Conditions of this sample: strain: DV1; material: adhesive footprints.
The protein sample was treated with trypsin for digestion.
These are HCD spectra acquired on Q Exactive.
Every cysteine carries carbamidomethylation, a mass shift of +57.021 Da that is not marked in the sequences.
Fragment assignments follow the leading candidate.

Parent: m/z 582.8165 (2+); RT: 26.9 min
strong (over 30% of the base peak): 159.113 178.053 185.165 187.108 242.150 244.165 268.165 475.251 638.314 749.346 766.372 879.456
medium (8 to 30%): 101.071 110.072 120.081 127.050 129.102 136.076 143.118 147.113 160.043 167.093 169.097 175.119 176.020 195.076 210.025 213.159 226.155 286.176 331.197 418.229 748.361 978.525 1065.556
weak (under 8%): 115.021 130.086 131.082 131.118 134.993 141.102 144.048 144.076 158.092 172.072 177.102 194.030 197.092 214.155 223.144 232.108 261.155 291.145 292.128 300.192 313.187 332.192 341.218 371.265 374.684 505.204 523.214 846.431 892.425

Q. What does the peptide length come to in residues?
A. Peptide length = 11 residues.

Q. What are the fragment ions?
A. y1 +K 147.113, y2 +P 244.165, y3 +S 331.197, y4 +S 418.229, y5 +G 475.251, y6 +Y 638.314, y7 +Q 766.372, y8 +I 879.456, y9 +V 978.525, y10 +S 1065.556, b2 +VS 187.108, b3 +V 286.176, y1-H2O 129.102, y1-NH3 130.086, y2-H2O 226.155, y3-H2O 313.187, y7-H2O 748.361, y7-NH3 749.346, y7-H2O++ 374.684, b2-H2O 169.097, b3-H2O 268.165, a2 159.113, internal VI-CO 185.165, internal VI 213.159, internal IQ-CO 214.155, internal IQ 242.150, internal QY 292.128, internal SVI 300.192, internal VIQ 341.218, Imm-Q 101.071, Imm-Y 136.076

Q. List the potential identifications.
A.
1) VSVIQYGSSPK	high, 99%